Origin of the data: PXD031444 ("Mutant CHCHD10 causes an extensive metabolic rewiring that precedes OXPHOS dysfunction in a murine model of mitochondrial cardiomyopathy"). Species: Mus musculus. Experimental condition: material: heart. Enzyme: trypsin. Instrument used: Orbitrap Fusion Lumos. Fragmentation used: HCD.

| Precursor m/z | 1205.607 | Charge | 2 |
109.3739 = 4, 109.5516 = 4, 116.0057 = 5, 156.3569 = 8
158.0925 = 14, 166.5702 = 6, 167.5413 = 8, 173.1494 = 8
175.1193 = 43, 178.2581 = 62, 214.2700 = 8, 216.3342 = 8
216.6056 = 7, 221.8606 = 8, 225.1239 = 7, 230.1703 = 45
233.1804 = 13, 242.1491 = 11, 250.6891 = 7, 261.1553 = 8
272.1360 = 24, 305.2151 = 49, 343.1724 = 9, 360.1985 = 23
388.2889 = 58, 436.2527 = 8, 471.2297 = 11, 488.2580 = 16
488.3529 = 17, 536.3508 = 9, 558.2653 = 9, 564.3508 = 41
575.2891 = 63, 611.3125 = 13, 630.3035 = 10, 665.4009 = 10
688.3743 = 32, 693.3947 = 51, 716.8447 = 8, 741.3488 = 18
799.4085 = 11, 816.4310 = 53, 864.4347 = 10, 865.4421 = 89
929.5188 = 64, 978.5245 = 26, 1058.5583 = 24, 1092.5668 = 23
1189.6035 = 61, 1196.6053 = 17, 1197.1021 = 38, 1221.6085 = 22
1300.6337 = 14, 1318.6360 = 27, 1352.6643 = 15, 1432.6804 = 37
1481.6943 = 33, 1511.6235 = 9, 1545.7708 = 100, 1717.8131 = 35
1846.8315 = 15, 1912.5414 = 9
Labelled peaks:
1545.7708  y13
865.4421  b5
929.5188  y8
575.2891  y5
1189.6035  y10
816.4310  y7
693.3947  b3
305.2151  whole tag
175.1193  y1
564.3508  b2
1197.1021  p-17^2
1432.6804  y12
1717.8131  y15
1481.6943  b10
688.3743  y6
1318.6360  y11
978.5245  b6
272.1360  y2-17
1058.5583  y9
1092.5668  b7
360.1985  y3
1221.6085  b8
741.3488  b10^2
1196.6053  p-18^2
488.2580  y4
1352.6643  b9
158.0925  y1-17
1300.6337  y11-18
471.2297  y4-17
242.1491  internal-IQ
799.4085  y7-17
665.4009  a3
558.2653  y5-17
343.1724  y3-17
536.3508  a2
716.8447  y12^2
Peptide call: K(tmtpro)MEGDLNEMEIQLSQANR (secure)
PTMs: a TMTpro tag on K1
Explained intensity: 76%
Bonds covered: 14 of 17
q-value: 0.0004
Neutral mass: 2409.199 Da
Residues whose order the peaks leave open: K1-M2, G4-D5, A16-N17